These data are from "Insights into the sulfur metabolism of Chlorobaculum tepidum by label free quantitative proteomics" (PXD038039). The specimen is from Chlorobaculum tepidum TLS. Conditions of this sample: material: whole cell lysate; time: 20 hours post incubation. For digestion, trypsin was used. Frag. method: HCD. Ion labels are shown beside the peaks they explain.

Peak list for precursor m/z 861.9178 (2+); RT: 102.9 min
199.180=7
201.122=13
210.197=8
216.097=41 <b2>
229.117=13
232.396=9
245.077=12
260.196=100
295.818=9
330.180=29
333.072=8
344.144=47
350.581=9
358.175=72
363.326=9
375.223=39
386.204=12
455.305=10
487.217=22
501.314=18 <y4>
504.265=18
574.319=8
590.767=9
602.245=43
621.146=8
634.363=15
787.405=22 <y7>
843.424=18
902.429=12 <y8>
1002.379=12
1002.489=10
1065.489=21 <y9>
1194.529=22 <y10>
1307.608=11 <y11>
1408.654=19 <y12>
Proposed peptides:
- SQVTLEYDGNDNVLR (near certain)
Formula: C72H115N21O28
Backbone bonds with an ion: 8 of 14
Protein: S-adenosylmethionine synthase (metK, Q8KEG7)
Taxon: Chlorobaculum tepidum
Precursor neutral mass: 1721.821 Da